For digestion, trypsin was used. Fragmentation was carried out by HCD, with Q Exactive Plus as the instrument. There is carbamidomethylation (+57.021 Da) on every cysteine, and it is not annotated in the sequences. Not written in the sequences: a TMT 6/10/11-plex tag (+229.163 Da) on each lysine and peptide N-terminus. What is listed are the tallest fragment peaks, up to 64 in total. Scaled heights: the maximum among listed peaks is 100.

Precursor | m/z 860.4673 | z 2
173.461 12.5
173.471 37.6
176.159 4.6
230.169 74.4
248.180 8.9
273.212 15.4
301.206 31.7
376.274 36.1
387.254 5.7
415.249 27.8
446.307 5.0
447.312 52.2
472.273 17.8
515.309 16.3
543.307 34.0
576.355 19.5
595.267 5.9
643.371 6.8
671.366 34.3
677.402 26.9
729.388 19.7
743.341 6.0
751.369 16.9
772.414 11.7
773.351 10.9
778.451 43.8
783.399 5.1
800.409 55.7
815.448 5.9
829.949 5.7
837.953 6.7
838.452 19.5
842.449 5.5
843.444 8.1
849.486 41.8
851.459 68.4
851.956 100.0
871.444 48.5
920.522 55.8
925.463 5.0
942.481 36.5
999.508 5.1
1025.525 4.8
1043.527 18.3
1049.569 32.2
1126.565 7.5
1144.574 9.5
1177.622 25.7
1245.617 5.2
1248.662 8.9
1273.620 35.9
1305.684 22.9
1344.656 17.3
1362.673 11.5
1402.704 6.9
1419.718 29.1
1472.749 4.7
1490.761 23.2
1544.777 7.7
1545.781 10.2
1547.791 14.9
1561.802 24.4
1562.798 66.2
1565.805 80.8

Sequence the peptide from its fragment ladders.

Given a precursor m/z of 860.4673 and a charge of 2+, the neutral mass equals 1718.920 Da.

y series (read from the C-terminus; start 19.018, water plus a proton):
y1 376.274: +357.256 = K(+229.16)
y2 447.312: +71.038 = A
y3 576.355: +129.043 = E
y4 677.402: +101.047 = T
y5 778.451: +101.049 = T
y6 849.486: +71.035 = A
y7 920.522: +71.036 = A
y8 1049.569: +129.047 = E
y9 1177.622: +128.053 = Q
y10 1248.662: +71.040 = A
y11 1305.684: +57.022 = G
y12 1419.718: +114.034 = N
Whole peptide (MH+) minus the last y ion: 300.21 = A with the terminal +229.16

b series, read from the N-terminus, starting from a proton (1.007):
b1 301.206: +300.199 = A with the terminal +229.16
b2 415.249: +114.043 = N
b3 472.273: +57.024 = G
b4 543.307: +71.034 = A
b5 671.366: +128.059 = Q
b6 800.409: +129.043 = E
b7 871.444: +71.035 = A
b8 942.481: +71.037 = A
b9 1043.527: +101.046 = T
b10 1144.574: +101.047 = T
b11 1273.620: +129.046 = E
b12 1344.656: +71.036 = A
Subtracting water and the last b ion from MH+: 357.26 = K(+229.16)

The peptide matched here is ANGAQEAATTEAK; its mass is calculated as 1718.920 Da.

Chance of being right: 99%
Interpreted peaks: 230.169 -> tag ion, 273.212 -> a1, 301.206 -> b1, 376.274 -> y1, 387.254 -> a2, 415.249 -> b2, 447.312 -> y2, 472.273 -> b3, 515.309 -> a4, 543.307 -> b4, 576.355 -> y3, 643.371 -> a5, 671.366 -> b5, 677.402 -> y4, 772.414 -> a6, 778.451 -> y5, 800.409 -> b6, 849.486 -> y6, 851.459 -> prec-H2O++, 851.956 -> prec-NH3++, 871.444 -> b7, 920.522 -> y7, 925.463 -> b8-NH3, 942.481 -> b8, 1025.525 -> b9-H2O, 1043.527 -> b9, 1049.569 -> y8, 1126.565 -> b10-H2O, 1144.574 -> b10, 1177.622 -> y9, 1245.617 -> a11, 1248.662 -> y10, 1273.620 -> b11, 1305.684 -> y11, 1344.656 -> b12, 1402.704 -> y12-NH3, 1419.718 -> y12